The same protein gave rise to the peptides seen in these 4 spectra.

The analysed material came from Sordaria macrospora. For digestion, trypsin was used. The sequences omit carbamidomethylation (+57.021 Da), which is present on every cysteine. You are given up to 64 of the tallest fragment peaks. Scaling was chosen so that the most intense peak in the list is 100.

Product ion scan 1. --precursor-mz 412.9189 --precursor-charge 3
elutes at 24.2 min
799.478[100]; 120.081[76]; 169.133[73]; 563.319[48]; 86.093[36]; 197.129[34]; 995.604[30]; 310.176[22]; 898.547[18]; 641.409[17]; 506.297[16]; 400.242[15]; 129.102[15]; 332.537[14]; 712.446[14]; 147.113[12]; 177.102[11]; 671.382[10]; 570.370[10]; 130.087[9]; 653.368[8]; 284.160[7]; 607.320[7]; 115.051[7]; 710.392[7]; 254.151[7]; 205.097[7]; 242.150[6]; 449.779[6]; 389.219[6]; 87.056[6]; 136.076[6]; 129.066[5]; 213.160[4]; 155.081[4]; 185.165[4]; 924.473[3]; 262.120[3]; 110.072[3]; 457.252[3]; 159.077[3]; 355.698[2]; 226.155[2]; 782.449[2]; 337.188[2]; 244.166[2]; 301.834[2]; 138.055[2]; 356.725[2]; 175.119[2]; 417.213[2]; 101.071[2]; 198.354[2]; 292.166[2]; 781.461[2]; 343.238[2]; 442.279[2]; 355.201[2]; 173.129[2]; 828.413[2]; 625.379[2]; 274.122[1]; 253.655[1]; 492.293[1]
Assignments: 101.071 = a2+, 129.066 = b2+, 129.102 = y1-H2O+, 130.087 = y1-NH3+, 147.113 = y1+, 242.150 = b3+, 284.160 = internal PVS, 332.537 = y10+++, 343.238 = y3+, 355.201 = internal PVSA, 356.725 = y7++, 400.242 = y8++, 449.779 = y9++, 570.370 = y5+, 641.409 = y6+, 712.446 = y7+, 781.461 = y8-H2O+, 782.449 = y8-NH3+, 799.478 = y8+, 898.547 = y9+, 995.604 = y10+
Peptide: AGLPVSAAARPVK (confidence 98%)

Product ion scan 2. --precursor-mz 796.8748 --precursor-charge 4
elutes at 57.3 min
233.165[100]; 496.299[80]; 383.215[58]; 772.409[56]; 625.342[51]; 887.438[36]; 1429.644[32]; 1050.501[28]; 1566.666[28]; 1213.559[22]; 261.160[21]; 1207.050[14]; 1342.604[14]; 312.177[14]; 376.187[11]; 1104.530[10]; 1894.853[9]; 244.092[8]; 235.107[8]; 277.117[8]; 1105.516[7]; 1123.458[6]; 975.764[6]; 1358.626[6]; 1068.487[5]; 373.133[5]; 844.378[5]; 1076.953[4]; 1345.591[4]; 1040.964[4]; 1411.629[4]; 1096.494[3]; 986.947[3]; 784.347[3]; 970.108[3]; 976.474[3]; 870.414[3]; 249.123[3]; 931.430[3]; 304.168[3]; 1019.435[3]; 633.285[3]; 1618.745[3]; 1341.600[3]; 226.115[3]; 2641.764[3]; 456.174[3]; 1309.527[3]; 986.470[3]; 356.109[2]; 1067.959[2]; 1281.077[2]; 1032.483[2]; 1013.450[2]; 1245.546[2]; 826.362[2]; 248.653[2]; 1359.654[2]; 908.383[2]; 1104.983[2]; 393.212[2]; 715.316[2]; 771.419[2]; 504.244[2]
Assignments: 233.165 = a2+, 244.092 = internal DQ, 248.653 = y4++, 249.123 = internal FE-CO, 261.160 = b2+, 277.117 = internal FE, 304.168 = y5-H2O++, 312.177 = y2+, 373.133 = internal DQE, 376.187 = b3+, 383.215 = y3+, 456.174 = internal EYY, 496.299 = y4+, 504.244 = b4+, 625.342 = y5+, 633.285 = b5+, 715.316 = y11++, 772.409 = y6+, 870.414 = y7-NH3+, 887.438 = y7+, 976.474 = b8+, 986.470 = b16++, 1032.483 = y8-H2O+, 1040.964 = y16++, 1050.501 = y8+, 1096.494 = y17-NH3++, 1104.530 = b9+, 1207.050 = b19++, 1213.559 = y9+, 1342.604 = y10+, 1411.629 = y11-H2O+, 1429.644 = y11+, 1894.853 = y15+
Peptide: FLDQETNKQWSQIHSEYYDFEIAHR (confidence 99%)

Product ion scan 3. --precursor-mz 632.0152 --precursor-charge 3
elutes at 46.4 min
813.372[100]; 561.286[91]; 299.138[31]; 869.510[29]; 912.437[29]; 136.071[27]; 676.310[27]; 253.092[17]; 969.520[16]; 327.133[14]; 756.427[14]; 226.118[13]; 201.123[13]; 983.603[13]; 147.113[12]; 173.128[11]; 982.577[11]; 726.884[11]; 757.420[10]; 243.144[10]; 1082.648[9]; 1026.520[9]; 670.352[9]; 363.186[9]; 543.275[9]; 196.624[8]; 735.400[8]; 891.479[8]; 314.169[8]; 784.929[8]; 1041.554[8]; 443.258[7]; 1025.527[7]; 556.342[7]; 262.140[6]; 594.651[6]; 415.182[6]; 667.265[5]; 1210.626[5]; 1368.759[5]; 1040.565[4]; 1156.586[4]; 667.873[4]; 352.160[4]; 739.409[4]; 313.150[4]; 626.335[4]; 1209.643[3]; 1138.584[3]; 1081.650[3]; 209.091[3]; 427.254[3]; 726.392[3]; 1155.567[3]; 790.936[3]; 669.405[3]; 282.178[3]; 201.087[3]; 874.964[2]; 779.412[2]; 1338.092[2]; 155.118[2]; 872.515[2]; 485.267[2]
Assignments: 147.113 = y1+, 173.128 = a2+, 201.087 = internal EA, 201.123 = b2+, 243.144 = internal NK, 253.092 = internal HD, 262.140 = y2+, 314.169 = internal LEA, 352.160 = internal VHD, 363.186 = y3+, 415.182 = internal DPTT, 427.254 = internal LEAL, 443.258 = b4+, 485.267 = internal NKLE, 543.275 = y5-H2O+, 556.342 = b5+, 561.286 = y5+, 626.335 = prec-NH3+++, 676.310 = y6+, 726.392 = y13++, 739.409 = b7-NH3+, 756.427 = b7+, 757.420 = b14-H2O++, 813.372 = y7+, 869.510 = b8+, 912.437 = y8+, 982.577 = b9+, 1025.527 = y9+, 1081.650 = b10+, 1209.643 = y11+
Peptide: LSNKLEALLVHDPTTDK (confidence 99%)

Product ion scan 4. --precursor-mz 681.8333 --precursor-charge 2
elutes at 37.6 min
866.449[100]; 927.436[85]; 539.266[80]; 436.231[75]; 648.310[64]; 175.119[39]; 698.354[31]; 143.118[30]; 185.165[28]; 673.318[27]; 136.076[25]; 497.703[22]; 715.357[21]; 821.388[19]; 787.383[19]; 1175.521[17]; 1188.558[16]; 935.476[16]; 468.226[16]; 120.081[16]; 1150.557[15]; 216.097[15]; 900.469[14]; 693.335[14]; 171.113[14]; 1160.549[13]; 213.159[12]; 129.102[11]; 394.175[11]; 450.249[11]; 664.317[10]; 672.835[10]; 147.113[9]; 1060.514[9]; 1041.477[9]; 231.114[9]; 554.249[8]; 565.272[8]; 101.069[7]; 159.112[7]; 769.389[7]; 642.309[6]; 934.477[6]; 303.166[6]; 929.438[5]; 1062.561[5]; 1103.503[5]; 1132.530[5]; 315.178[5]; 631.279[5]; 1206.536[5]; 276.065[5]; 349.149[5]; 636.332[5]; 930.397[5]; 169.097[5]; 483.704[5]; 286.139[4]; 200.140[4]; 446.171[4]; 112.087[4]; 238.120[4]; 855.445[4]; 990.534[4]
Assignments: 112.087 = immonium R-NH3, 120.081 = immonium F, 143.118 = a2+, 171.113 = b2+, 175.119 = y1+, 276.065 = internal DC, 286.139 = b3+, 436.231 = y3+, 446.171 = b4+, 450.249 = y7-H2O++, 539.266 = y8++, 631.279 = y5-NH3+, 648.310 = y5+, 673.318 = prec-NH3++, 715.357 = b6+, 787.383 = y6-NH3+, 900.469 = y7-NH3+, 927.436 = b8+, 1041.477 = b9+, 1160.549 = a10+, 1175.521 = y9-NH3+, 1188.558 = b10+
Peptide: GLDCLRPDNFR (confidence 99%)

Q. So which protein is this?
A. Uncharacterized protein (SMACR_12071, A0A8S8ZY69).

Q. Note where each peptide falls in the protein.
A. LSNKLEALLVHDPTTDK (233-249), GLDCLRPDNFR (648-658), FLDQETNKQWSQIHSEYYDFEIAHR (1086-1110), AGLPVSAAARPVK (1254-1266).

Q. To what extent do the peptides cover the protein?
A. The protein has 1278 residues and they cover 66 of them (5%).